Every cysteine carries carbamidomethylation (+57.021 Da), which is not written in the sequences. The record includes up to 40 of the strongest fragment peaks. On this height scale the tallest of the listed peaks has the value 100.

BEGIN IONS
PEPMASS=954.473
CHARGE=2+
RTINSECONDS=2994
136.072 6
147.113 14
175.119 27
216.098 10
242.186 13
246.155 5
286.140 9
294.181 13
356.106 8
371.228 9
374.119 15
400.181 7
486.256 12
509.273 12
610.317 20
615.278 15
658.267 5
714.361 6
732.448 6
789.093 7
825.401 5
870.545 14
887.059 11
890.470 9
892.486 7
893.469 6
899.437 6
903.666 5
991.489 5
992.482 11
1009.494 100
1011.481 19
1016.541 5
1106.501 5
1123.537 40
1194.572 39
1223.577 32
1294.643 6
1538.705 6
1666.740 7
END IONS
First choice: LKEDEVANPSSQTNTFK (prob. 99%)
Molecular formula: C81H130N22O31
Bond coverage: 11 of 16
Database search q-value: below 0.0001
Protein: Ubiquitin carboxyl-terminal hydrolase (A0A3Q0KII8)
Taxon: Schistosoma mansoni
Ion assignments: y9 = 1009.494 | y10 = 1123.537 | y11 = 1194.572 | y5 = 610.317 | int(EDE) = 374.119 | y1 = 147.113 | b2 = 242.186 | y2 = 294.181 | y4 = 509.273 | b4 = 486.256 | int(SQ) = 216.098 | b3 = 371.228 | int(EDE-H2O) = 356.106 | y15 = 1666.740 | int(PSSQ) = 400.181 | b8 = 899.437 | b6 = 714.361 | y9-H2O = 991.489 | y10-NH3 = 1106.501 | y7 = 825.401

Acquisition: Sample from Schistosoma mansoni. Proteins were subjected to digestion with trypsin.